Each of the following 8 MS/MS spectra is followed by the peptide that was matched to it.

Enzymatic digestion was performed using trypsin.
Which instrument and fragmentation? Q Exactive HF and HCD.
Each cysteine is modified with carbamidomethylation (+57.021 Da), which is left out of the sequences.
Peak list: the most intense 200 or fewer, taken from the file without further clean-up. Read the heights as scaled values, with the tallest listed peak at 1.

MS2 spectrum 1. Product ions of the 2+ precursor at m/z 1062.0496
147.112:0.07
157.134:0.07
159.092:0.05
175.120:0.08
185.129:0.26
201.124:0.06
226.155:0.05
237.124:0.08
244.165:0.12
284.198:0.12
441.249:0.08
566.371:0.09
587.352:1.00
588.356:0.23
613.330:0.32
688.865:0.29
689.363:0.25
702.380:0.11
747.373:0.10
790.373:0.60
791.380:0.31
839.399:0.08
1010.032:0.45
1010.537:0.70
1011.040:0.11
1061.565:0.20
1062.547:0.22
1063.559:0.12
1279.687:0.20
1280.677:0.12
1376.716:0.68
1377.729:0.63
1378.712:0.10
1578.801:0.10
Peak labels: 147.11 y1, 587.35 y5, 702.38 y6, 1376.72 y12, 688.87 y12++, 185.13 b2, 284.20 b3, 747.37 b7, 157.13 a2, 441.25 int. PQSK, 588.36 y5 isotope, 689.36 y12++ isotope, 1377.73 y12 isotope
Proposed sequence: IAVFDSNPPFGYIDPQSKK (90%)
Theoretical neutral mass: 2122.0735 Da
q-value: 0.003

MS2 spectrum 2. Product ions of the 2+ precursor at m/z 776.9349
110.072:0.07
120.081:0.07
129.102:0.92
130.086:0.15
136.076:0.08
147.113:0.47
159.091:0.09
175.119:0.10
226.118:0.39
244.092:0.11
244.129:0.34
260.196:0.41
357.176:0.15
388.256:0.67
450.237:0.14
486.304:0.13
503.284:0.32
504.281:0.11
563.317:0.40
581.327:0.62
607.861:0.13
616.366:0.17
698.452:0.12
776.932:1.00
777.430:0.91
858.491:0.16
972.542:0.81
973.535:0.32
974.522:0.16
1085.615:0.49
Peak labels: 147.11 y1, 260.20 y2, 388.26 y4, 503.28 y5, 616.37 y6, 858.49 y8, 972.54 y9, 1085.62 y10, 581.33 b5, 129.10 y1-H2O, 130.09 y1-NH3, 450.24 b4-H2O, 563.32 b5-H2O, 776.93 prec++, 244.09 int. NE, 244.13 int. DK, 357.18 int. LNE, 777.43 prec++ isotope
Proposed sequence: (-17.03)-QLDKLNELLDGALK (99%)
Theoretical neutral mass: 1551.8508 Da
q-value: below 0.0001

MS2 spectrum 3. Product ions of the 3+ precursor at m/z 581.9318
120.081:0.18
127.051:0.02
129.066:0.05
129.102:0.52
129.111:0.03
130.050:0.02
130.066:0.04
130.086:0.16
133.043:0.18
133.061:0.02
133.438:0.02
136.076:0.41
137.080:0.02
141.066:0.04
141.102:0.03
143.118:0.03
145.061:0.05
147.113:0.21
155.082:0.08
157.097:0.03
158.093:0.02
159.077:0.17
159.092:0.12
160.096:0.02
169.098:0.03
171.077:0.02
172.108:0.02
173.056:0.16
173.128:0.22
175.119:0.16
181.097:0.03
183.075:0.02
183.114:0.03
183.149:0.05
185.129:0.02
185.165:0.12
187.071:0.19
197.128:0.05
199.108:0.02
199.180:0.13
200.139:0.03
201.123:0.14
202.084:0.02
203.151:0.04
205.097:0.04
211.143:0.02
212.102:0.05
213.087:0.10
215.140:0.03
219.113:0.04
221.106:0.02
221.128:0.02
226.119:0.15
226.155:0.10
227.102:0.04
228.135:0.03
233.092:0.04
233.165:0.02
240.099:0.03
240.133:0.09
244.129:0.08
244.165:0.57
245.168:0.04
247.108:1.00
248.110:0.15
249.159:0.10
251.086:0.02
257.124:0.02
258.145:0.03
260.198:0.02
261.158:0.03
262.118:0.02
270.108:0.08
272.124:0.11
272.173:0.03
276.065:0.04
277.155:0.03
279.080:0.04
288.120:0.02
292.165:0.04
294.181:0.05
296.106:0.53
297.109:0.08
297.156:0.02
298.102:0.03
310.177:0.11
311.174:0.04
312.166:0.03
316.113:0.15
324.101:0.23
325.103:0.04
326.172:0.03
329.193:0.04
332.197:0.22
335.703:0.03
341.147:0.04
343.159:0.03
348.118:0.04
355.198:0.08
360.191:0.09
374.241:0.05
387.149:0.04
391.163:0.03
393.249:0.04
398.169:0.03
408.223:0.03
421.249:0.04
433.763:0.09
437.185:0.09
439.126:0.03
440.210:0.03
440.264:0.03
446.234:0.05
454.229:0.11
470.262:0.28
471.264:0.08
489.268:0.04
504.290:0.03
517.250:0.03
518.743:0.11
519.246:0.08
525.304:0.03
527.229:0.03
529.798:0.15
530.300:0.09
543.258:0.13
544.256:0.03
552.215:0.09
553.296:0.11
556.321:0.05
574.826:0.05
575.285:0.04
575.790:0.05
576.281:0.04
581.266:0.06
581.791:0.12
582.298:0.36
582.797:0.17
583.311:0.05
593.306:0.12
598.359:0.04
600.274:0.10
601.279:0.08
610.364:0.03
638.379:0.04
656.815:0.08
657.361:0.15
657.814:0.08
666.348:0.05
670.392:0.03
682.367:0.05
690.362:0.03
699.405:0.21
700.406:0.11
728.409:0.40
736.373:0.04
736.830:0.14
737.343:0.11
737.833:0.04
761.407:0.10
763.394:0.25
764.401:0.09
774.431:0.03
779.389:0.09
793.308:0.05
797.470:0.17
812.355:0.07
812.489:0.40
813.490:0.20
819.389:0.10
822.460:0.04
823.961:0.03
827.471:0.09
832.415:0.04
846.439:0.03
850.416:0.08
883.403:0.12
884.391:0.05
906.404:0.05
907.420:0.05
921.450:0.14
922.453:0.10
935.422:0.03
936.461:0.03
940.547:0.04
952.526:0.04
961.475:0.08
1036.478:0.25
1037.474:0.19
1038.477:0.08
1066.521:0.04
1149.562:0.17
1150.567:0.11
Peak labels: 147.11 y1, 244.17 y2, 470.26 y4, 598.36 y5, 921.45 y7, 1036.48 y8, 518.74 y8++, 1149.56 y9, 575.29 y9++, 656.82 y10++, 736.83 y11++, 173.06 b2, 272.12 b3, 129.10 y1-H2O, 130.09 y1-NH3, 226.16 y2-H2O, 355.20 y3-H2O, 145.06 a2, 244.13 a3, 437.19 int. CYL, 439.13 int. DCY, 552.22 int. CYLD, 133.04 immonium C(cam), 136.08 immonium Y, 137.08 immonium Y isotope, 245.17 y2 isotope, 471.26 y4 isotope, 519.25 y8++ isotope, 575.79 y9++ isotope, 922.45 y7 isotope, 1037.47 y8 isotope, 1038.48 y8 2nd isotope, 1150.57 y9 isotope
Proposed sequence: DGVCYLDCYKPEPK (99%)
Theoretical neutral mass: 1742.7644 Da
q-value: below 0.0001

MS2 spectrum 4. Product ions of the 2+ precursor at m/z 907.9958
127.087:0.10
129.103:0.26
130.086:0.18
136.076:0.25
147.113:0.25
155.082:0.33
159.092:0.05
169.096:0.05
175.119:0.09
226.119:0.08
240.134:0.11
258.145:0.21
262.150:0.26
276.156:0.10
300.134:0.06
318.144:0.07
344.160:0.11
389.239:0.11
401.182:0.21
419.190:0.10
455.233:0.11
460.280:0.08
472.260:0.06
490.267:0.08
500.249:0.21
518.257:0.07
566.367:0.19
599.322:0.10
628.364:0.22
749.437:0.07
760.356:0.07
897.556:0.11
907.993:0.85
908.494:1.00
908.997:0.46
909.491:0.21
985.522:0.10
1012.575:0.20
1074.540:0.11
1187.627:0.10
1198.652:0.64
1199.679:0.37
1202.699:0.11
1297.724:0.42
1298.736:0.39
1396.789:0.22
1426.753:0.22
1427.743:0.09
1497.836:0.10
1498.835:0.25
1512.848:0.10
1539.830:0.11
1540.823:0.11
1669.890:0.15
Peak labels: 147.11 y1, 276.16 y2, 389.24 y3, 460.28 y4, 628.36 y6, 897.56 y8, 1012.58 y9, 1198.65 y10, 1297.72 y11, 1396.79 y12, 1497.84 y13, 749.44 y13++, 155.08 b2, 318.14 b3, 419.19 b4, 518.26 b5, 1074.54 b9, 1187.63 b10, 1426.75 b13, 1539.83 b14, 129.10 y1-H2O, 130.09 y1-NH3, 258.15 y2-H2O, 300.13 b3-H2O, 401.18 b4-H2O, 500.25 b5-H2O, 599.32 b6-H2O, 127.09 a2, 490.27 a5, 907.99 prec++, 169.10 int. PA, 240.13 int. PAA, 136.08 immonium Y, 159.09 immonium W, 908.49 prec++ isotope, 909.00 prec++ 2nd isotope, 909.49 prec++ 3rd isotope, 1298.74 y11 isotope, 1540.82 b14 isotope
Proposed sequence: GPYTVVWDRLPAALEK (99%)
Theoretical neutral mass: 1813.9727 Da
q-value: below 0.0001

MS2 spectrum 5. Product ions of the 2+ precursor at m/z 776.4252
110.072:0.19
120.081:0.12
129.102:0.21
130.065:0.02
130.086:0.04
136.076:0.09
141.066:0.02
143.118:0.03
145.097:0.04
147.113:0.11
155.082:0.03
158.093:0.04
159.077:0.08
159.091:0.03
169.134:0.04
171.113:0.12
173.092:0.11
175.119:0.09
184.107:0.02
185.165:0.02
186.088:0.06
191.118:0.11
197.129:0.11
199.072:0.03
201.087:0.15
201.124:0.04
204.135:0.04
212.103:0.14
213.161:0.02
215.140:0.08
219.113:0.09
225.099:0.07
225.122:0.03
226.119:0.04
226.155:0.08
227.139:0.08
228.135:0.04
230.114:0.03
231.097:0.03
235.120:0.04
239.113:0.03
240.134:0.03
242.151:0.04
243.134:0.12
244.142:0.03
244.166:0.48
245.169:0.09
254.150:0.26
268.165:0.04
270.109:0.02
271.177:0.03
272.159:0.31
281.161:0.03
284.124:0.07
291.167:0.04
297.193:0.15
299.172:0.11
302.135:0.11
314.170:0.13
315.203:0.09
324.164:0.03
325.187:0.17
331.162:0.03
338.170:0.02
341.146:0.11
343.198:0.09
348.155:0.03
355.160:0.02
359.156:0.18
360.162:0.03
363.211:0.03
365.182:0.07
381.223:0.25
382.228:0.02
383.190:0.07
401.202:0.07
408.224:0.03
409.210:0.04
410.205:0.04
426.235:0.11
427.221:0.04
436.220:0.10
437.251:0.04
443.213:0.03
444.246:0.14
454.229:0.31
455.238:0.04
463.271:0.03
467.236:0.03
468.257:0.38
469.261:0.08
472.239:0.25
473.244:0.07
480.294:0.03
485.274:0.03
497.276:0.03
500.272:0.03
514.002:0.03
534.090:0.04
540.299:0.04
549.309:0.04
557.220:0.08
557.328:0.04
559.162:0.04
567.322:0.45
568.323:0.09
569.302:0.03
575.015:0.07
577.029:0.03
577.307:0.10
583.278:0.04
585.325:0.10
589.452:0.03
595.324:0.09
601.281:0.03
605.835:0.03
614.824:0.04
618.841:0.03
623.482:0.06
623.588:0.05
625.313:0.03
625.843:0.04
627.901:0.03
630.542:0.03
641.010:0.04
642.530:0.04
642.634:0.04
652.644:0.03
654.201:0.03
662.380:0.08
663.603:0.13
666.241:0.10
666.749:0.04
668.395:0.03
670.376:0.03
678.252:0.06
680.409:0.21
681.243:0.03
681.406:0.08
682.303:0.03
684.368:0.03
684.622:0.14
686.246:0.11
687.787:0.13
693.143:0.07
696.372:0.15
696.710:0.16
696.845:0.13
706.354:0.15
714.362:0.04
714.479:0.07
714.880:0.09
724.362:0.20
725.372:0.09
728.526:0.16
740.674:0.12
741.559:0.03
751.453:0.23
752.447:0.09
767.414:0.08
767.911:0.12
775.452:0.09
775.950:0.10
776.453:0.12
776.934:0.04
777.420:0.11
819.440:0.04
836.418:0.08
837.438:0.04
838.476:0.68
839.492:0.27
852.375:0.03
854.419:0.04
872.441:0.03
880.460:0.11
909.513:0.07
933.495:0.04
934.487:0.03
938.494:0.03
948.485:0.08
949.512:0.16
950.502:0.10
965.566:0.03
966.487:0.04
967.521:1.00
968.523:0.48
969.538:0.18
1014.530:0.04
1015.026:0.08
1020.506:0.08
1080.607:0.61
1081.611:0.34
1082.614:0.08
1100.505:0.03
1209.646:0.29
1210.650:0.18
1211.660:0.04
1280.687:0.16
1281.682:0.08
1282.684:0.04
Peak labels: 147.11 y1, 244.17 y2, 381.22 y3, 468.26 y4, 567.32 y5, 680.41 y6, 751.45 y7, 838.48 y8, 967.52 y9, 1080.61 y10, 1209.65 y11, 1280.69 y12, 171.11 b2, 272.16 b3, 343.20 b4, 472.24 b5, 585.33 b6, 714.36 b7, 872.44 b9, 129.10 y1-H2O, 130.09 y1-NH3, 226.16 y2-H2O, 227.14 y2-NH3, 363.21 y3-H2O, 549.31 y5-H2O, 949.51 y9-H2O, 950.50 y9-NH3, 254.15 b3-H2O, 325.19 b4-H2O, 454.23 b5-H2O, 854.42 b9-H2O, 143.12 a2, 315.20 a4, 444.25 a5, 557.33 a6, 767.41 prec-H2O++, 767.91 prec-NH3++, 141.07 int. GT-H2O, 145.10 int. TA-CO, 155.08 int. TA-H2O, 159.08 int. GT, 173.09 int. TA, 185.17 int. LV-CO, 201.09 int. AE, 212.10 int. GTA-H2O, 213.16 int. LV, 215.14 int. EI-CO, 225.10 int. SH, 225.12 int. EI-H2O, 230.11 int. GTA, 235.12 int. HP, 243.13 int. EI, 284.12 int. TAE-H2O, 302.14 int. TAE, 314.17 int. AEI, 324.16 int. VSH, 359.16 int. GTAE, 401.20 int. IESA, 437.25 int. LVSH, 443.21 int. AEIE, 110.07 immonium H, 245.17 y2 isotope, 360.16 int. GTAE isotope, 382.23 y3 isotope, 469.26 y4 isotope, 473.24 b5 isotope, 568.32 y5 isotope, 681.41 y6 isotope, 968.52 y9 isotope, 1081.61 y10 isotope, 1082.61 y10 2nd isotope, 1210.65 y11 isotope, 1211.66 y11 2nd isotope, 1281.68 y12 isotope, 1282.68 y12 2nd isotope
Proposed sequence: LGTAEIESALVSHPK (99%)
Theoretical neutral mass: 1550.8304 Da
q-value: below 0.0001

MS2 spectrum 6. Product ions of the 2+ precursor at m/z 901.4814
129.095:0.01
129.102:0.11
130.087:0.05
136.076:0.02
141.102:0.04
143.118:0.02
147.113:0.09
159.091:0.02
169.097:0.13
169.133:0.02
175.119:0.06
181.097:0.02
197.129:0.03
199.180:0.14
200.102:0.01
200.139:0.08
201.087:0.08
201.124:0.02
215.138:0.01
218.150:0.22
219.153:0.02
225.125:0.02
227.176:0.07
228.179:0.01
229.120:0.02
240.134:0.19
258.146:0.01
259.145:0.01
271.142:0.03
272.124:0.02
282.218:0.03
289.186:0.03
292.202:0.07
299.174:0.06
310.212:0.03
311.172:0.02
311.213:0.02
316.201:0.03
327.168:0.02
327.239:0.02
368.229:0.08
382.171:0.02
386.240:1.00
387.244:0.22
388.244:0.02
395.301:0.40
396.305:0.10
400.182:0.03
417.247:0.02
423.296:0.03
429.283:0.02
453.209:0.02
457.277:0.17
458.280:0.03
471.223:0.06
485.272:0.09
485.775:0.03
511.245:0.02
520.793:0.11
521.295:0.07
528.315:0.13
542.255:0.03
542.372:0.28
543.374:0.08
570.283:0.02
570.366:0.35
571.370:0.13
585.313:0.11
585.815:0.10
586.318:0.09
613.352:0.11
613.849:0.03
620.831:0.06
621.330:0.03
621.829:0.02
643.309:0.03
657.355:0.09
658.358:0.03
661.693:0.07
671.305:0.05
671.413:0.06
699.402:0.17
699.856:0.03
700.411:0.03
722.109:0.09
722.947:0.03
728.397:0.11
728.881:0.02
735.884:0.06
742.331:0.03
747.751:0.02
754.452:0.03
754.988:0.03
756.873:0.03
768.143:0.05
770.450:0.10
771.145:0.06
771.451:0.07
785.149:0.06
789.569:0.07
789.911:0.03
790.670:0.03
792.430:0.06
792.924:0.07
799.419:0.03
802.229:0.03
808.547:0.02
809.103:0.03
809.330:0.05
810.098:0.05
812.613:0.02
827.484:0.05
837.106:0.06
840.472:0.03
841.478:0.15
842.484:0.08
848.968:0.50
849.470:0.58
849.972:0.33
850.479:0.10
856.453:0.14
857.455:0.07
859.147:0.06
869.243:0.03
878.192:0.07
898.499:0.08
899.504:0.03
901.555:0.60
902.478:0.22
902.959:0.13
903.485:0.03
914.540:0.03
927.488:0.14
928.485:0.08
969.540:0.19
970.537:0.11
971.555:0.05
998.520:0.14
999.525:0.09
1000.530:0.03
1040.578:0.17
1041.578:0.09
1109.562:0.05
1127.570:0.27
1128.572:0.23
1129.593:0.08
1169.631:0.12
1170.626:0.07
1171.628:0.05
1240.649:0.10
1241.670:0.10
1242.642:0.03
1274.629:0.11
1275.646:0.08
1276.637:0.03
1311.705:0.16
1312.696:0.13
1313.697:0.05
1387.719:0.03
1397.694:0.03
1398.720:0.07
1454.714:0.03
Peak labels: 147.11 y1, 218.15 y2, 289.19 y3, 386.24 y4, 457.28 y5, 528.32 y6, 227.18 b2, 129.10 y1-H2O, 130.09 y1-NH3, 200.14 y2-H2O, 201.12 y2-NH3, 368.23 y4-H2O, 1398.72 b14-H2O, 199.18 a2, 200.10 int. GAA, 240.13 int. AAP, 271.14 int. AAQ, 311.17 int. AAPA, 219.15 y2 isotope, 228.18 b2 isotope, 387.24 y4 isotope, 388.24 y4 2nd isotope, 458.28 y5 isotope
Proposed sequence: LLMIFEAEGAAQAAPAAK (90%)
Theoretical neutral mass: 1800.9444 Da
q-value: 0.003

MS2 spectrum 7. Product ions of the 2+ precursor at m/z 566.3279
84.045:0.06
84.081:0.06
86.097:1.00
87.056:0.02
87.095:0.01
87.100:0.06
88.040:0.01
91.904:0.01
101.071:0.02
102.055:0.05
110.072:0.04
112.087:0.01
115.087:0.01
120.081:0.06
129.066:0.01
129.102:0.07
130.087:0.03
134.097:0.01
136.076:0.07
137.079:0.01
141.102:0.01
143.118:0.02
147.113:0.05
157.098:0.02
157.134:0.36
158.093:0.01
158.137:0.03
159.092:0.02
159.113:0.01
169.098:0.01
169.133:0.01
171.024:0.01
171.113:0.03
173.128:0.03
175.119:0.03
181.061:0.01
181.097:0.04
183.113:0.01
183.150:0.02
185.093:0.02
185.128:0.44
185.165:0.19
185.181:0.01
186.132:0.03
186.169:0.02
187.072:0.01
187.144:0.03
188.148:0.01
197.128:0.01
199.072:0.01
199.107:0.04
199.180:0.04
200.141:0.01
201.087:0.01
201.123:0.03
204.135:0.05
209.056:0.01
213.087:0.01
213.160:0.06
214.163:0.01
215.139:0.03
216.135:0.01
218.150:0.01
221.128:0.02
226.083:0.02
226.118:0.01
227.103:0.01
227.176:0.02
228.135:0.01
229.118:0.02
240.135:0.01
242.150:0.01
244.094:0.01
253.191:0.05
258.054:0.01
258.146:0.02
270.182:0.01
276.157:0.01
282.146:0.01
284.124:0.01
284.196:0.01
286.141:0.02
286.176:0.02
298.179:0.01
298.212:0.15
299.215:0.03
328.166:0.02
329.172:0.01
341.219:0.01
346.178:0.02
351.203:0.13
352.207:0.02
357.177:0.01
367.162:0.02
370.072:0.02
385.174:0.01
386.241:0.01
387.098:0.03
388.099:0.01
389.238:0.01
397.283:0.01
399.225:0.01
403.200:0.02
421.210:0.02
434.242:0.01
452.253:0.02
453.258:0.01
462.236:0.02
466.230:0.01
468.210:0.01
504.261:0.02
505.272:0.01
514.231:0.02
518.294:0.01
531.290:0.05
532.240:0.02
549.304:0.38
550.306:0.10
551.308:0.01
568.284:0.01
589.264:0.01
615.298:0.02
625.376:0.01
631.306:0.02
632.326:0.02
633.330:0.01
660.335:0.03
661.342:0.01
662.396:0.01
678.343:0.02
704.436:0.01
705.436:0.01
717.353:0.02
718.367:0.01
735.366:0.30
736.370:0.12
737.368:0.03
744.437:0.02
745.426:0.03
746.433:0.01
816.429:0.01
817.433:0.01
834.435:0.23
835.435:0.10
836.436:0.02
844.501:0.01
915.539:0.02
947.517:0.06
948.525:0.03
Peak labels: 147.11 y1, 204.14 y2, 351.20 y3, 452.25 y4, 549.30 y5, 678.34 y6, 735.37 y7, 834.44 y8, 947.52 y9, 185.13 b2, 298.21 b3, 397.28 b4, 129.10 y1-H2O, 130.09 y1-NH3, 434.24 y4-H2O, 531.29 y5-H2O, 660.34 y6-H2O, 717.35 y7-H2O, 816.43 y8-H2O, 157.13 a2, 157.10 int. VG, 171.11 int. PT-CO, 181.10 int. PT-H2O, 185.17 int. IV-CO, 187.07 int. GE, 199.11 int. PT, 199.18 int. LI-CO, 213.16 int. IV, 227.10 int. EP, 227.18 int. LI, 270.18 int. IVG, 284.12 int. GEP, 286.14 int. VGE, 328.17 int. PTF-H2O, 346.18 int. PTF, 385.17 int. GEPT, 399.23 int. IVGE, 403.20 int. PTFG, 84.05 immonium E-H2O, 84.08 immonium K-NH3, 86.10 immonium L/I, 102.06 immonium E, 120.08 immonium F, 87.10 immonium L/I isotope, 158.14 a2 isotope, 186.13 b2 isotope, 186.17 int. IV-CO isotope, 214.16 int. IV isotope, 299.22 b3 isotope, 329.17 int. PTF-H2O isotope, 352.21 y3 isotope, 453.26 y4 isotope, 550.31 y5 isotope, 551.31 y5 2nd isotope, 661.34 y6-H2O isotope, 736.37 y7 isotope, 737.37 y7 2nd isotope, 817.43 y8-H2O isotope, 835.44 y8 isotope, 836.44 y8 2nd isotope, 948.53 y9 isotope
Proposed sequence: ALIVGEPTFGK (99%)
Theoretical neutral mass: 1130.6336 Da
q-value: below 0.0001

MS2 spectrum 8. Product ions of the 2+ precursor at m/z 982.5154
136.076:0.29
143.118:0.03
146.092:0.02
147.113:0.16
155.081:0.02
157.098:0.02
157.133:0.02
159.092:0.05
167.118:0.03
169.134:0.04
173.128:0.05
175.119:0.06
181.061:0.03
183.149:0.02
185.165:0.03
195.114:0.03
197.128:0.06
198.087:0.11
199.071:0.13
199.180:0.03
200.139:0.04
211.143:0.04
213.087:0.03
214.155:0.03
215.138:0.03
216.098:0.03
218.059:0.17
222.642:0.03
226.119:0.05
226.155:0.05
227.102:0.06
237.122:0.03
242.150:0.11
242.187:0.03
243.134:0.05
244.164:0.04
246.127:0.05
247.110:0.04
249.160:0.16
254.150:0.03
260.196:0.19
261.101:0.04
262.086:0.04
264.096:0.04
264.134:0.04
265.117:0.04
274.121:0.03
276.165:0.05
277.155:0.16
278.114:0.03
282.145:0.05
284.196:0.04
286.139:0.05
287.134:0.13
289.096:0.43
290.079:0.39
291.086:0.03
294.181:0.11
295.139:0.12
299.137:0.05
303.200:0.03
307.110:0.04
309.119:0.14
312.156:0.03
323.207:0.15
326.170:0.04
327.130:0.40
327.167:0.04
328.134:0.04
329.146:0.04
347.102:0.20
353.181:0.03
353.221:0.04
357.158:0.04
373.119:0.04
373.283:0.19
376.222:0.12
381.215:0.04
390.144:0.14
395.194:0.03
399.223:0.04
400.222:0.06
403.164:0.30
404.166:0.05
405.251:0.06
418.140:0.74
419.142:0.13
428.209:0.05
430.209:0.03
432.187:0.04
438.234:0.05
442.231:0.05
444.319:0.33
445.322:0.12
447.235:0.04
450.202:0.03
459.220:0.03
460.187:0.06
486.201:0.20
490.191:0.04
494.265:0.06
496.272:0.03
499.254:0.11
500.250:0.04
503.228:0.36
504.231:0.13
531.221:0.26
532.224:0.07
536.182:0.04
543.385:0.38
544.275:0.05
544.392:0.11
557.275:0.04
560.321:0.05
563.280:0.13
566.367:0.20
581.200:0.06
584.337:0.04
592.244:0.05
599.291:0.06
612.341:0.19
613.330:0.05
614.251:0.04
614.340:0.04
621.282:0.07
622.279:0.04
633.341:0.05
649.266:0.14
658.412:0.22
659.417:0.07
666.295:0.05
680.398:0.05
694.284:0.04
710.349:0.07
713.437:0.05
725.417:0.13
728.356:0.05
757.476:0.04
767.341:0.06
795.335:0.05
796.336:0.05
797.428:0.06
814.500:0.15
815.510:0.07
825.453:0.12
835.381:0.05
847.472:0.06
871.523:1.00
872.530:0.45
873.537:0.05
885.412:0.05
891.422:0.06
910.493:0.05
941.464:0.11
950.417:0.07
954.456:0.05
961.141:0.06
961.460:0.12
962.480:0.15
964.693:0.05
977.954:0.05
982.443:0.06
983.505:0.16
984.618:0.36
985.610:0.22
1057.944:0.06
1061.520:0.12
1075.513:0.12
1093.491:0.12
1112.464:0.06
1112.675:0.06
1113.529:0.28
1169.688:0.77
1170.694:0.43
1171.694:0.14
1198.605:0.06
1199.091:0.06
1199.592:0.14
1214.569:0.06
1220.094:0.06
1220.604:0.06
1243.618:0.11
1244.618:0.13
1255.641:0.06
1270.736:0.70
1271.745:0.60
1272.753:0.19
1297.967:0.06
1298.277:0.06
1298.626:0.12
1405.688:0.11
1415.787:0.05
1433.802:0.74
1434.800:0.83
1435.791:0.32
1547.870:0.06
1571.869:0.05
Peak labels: 147.11 y1, 260.20 y2, 373.28 y3, 444.32 y4, 543.39 y5, 658.41 y6, 757.48 y7, 814.50 y8, 871.52 y9, 984.62 y10, 1112.68 y11, 1169.69 y12, 1270.74 y13, 1433.80 y14, 289.10 b3, 418.14 b4, 531.22 b5, 694.28 b6, 795.34 b7, 1093.49 b10, 242.19 y2-H2O, 1415.79 y14-H2O, 261.10 a3, 390.14 a4, 503.23 a5, 666.30 a6, 767.34 a7, 157.10 int. GV, 214.16 int. QI-CO, 215.14 int. EI-CO, 218.06 int. GC, 237.12 int. YT-CO, 242.15 int. QI, 243.13 int. EI, 247.11 int. YT-H2O, 249.16 int. IY-CO, 262.09 int. CE-CO, 265.12 int. YT, 277.16 int. IY, 284.20 int. VAL, 286.14 int. DVA, 287.13 int. TGQ, 290.08 int. CE, 329.15 int. GGVD, 347.10 int. GCE, 399.22 int. DVAL, 400.22 int. TGQI, 403.16 int. CEI, 460.19 int. GCEI, 136.08 immonium Y, 404.17 int. CEI isotope, 419.14 b4 isotope, 445.32 y4 isotope, 504.23 a5 isotope, 532.22 b5 isotope, 544.39 y5 isotope, 659.42 y6 isotope, 815.51 y8 isotope, 872.53 y9 isotope, 873.54 y9 2nd isotope, 1170.69 y12 isotope, 1171.69 y12 2nd isotope, 1271.75 y13 isotope, 1272.75 y13 2nd isotope, 1434.80 y14 isotope
Proposed sequence: AGCEIYTGQIGGVDVALLK (99%)
Theoretical neutral mass: 1963.0085 Da
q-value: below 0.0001